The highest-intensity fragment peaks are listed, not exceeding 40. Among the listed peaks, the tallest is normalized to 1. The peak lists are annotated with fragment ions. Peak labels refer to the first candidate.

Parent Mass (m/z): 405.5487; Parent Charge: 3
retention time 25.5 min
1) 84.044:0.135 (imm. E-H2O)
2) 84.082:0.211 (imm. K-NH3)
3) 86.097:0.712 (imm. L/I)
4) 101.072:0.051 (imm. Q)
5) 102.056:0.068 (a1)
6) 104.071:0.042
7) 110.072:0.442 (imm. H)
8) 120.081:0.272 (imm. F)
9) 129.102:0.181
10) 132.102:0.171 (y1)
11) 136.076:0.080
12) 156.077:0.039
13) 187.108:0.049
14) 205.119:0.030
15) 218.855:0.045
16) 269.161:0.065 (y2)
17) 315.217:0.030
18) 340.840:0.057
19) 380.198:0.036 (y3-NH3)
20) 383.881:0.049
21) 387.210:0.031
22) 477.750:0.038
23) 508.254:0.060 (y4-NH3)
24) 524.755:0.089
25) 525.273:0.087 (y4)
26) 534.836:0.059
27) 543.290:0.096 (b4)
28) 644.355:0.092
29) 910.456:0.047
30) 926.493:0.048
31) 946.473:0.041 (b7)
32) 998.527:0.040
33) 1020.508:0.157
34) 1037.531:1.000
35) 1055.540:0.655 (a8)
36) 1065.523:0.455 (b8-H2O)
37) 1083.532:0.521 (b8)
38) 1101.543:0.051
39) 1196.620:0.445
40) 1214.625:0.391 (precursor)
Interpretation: EERKFQQHI (fairly high, 95%)
Mods: none | Molecular formula: C53H83N17O16 | Calculated monoisotopic mass: 1213.6204 Da | Matched intensity: 62% | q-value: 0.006 | Species: Homo sapiens

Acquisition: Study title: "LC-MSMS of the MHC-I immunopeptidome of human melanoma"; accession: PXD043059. The sample analysed here came from Homo sapiens. Conditions of this sample: extract: MHC class I immunoprecipitated peptides. The samples were not digested with a protease. Instrument of acquisition: orbitrap.